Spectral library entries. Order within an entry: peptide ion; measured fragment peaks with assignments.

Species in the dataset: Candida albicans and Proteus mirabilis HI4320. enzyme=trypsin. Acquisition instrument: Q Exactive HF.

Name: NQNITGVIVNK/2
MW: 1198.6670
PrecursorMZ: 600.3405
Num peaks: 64
129.102 62 y1-H2O
130.086 20 y1-NH3
132.077 84
139.050 9
147.112 30 y1
159.077 8 TG internal
181.061 17
184.072 19
185.165 16 VI-CO internal
198.087 8
200.139 16 NI-CO internal
208.071 6
208.106 6
209.055 43
209.092 19
213.122 7
213.160 12 VI internal
214.119 6 VN internal
225.098 20 b2-H2O
226.082 98 b2-NH3
226.119 27
228.134 17 NI internal
230.150 7
243.109 86 b2
243.144 7 y2-H2O
244.132 21 y2-NH3
254.151 6
258.145 47 TGV internal
261.156 100 y2
270.180 22 GVI internal
278.078 6
281.086 6
302.813 12
306.071 7
311.171 8
322.115 13
323.099 23
325.185 6
327.203 7 IVN internal
340.125 21 b3-NH3
343.192 8 y3-NH3
343.235 19
349.149 6
353.217 7
357.152 44 b3
357.204 7
360.223 59 y3
368.192 11
371.229 36 ITGV internal
372.186 7
386.202 10 NITG internal
391.161 7
408.186 11
449.217 6
468.244 15
470.297 14
473.307 42 y4
485.272 18
572.375 8 y5
598.355 7
629.396 26 y6
730.446 48 y7
843.522 6 y8
957.565 14 y9
Estimated probability: 0.99

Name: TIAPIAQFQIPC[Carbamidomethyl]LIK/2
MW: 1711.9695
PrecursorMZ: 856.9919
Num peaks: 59
120.081 100 imm F
129.102 20 y1-H2O
130.086 11 y1-NH3
136.076 25
141.101 8
145.097 7
147.113 18 y1
147.130 6
161.371 6
169.097 19
173.092 20
175.118 34
177.101 10
183.149 57
187.144 47 a2
191.117 7
197.128 11 b2-H2O
200.103 12
201.086 26
201.123 12
207.126 7
211.144 25
215.138 41 b2
221.127 9
229.119 7
231.113 7
235.112 10
242.148 9
249.123 8
258.110 8
260.107 7
260.197 15 y2
276.134 12
282.181 20 IAP internal
284.493 6
300.153 7
334.137 10
353.218 7 APIA internal
368.224 9
371.176 32 IPC[Carbamidomethyl] internal
373.279 8 y3
385.255 51
404.194 9 QFQ internal
410.245 8
456.260 10
484.258 14 IPC[Carbamidomethyl]L internal
557.311 7 PIAQF internal
630.364 83 y5
654.354 26
662.321 8
682.233 7
685.358 10
743.446 10 y6
834.411 9
898.476 12
1099.567 9
1138.508 11
1189.598 9
1217.648 10
Estimated probability: 0.99

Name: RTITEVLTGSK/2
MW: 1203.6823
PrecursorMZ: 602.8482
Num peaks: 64
120.081 9
129.102 100 y1-H2O
130.086 56 y1-NH3
136.076 13
141.102 19
143.082 15
147.113 76 y1
155.118 28
157.108 9
159.077 15
169.133 83
173.092 8
175.119 22
183.113 27
186.123 13
187.107 8
187.144 17
197.129 22
199.108 12
200.139 74
201.123 10
204.134 32
215.139 12
216.134 19 y2-H2O
217.137 46
228.134 9
229.118 9
234.145 46 y2
245.131 23
246.156 15
254.150 10
255.145 10
273.155 11 y3-H2O
275.171 12
288.202 8
291.166 61 y3
301.187 57
343.161 8
374.204 9 y4-H2O
390.198 12
392.213 55 y4
505.298 16 y5
573.334 11
576.300 10
584.301 13 b5-NH3
593.847 10 parent-H2O^2
672.403 25 a6
683.371 13 b6-NH3
700.397 90 b6
751.357 8
785.488 45 a7
813.482 42 b7
862.426 15
870.509 13
886.536 18 a8
896.519 9 b8-H2O
914.523 9 b8
923.410 8
927.521 8
943.572 11
961.489 9
971.550 20 b9
1030.591 16 a10
1058.574 13 b10
Estimated probability: 0.99

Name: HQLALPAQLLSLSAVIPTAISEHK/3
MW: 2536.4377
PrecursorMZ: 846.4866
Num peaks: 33
120.081 15
123.406 11
173.129 12 LS-CO internal
181.098 10
186.123 9
186.747 10
201.124 17 LS internal
266.126 21 b2
266.163 13 y2-H2O
270.146 14 PTA internal
273.020 11
284.173 22 y2
296.198 21
297.156 45 PAQ internal
349.033 10
383.229 17 IPTA internal
386.625 10
410.243 10 LPAQ internal
450.248 25 b4
500.246 27 y4
563.331 100 b5
684.359 18 y6
731.417 16 b7
859.478 67 b8
860.651 10
864.458 20 y8-H2O
882.464 64 y8
946.043 12
972.566 24 b9
995.551 19 y9
1094.631 12 y10
1253.693 12
2109.613 13
Estimated probability: 0.99

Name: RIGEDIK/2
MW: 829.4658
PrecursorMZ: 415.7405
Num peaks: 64
120.081 7
129.103 71 y1-H2O
129.113 3 a1
130.087 57 y1-NH3
136.076 9
143.118 6
147.113 56 y1
157.109 4
157.134 17
158.093 9
171.150 9
175.119 22
183.113 5
183.149 5
185.128 6
187.071 5 GE internal
187.145 8
196.145 4
201.123 6
203.066 4
216.138 4
218.150 6
225.172 11
226.119 3
231.062 11
240.135 3
242.189 5 y2-H2O
246.181 4
258.108 7
258.145 7
260.197 27 y2
267.116 5
270.192 3 b2
274.187 3
276.156 6
285.135 4
288.202 4
327.213 5 b3
338.182 5
344.975 5
385.220 13
387.190 4
405.197 3
411.234 5
428.260 5 a4
439.232 7 b4-NH3
456.256 19 b4
464.140 3
482.268 5
489.280 5
499.283 22
500.297 6
533.290 5
554.258 15 b5-NH3
571.284 100 b5
584.350 11
590.322 4
612.347 6
615.293 4
632.323 4
646.377 6
655.385 5
656.374 5 a6
684.369 3 b6
Estimated probability: 0.98

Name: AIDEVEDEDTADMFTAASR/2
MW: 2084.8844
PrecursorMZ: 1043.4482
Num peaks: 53
129.103 9
131.470 8
136.061 11
136.075 10
152.056 9
157.133 56 a2
175.118 29 y1
183.112 13
185.128 30 b2
216.168 24
217.081 26 DT internal
226.120 10
229.118 31 ID internal
232.140 11
245.076 100 DE internal
262.150 14 y2
279.133 32
298.102 12
298.139 11
300.154 56 b3
302.794 19
316.113 13
333.187 27 y3
344.145 34 DEV internal
354.201 11
358.161 10 IDE internal
360.236 26
386.160 11
401.202 18 a4
404.224 18 y4
415.180 15
429.197 33 b4
473.189 14 DEVE internal
475.261 10
478.597 10
505.273 32 y5
515.257 16
643.355 37
652.341 24 y6
783.380 62 y7
898.402 15 y8
928.492 12
969.446 19 y9
980.730 9
1070.488 27 y10
1185.511 22 y11
1314.558 10 y12
1315.559 15 y12 iso1
1429.578 26 y13
1541.600 10 y14-NH3
1558.615 32 y14
1657.655 15
1658.704 11
Estimated probability: 0.99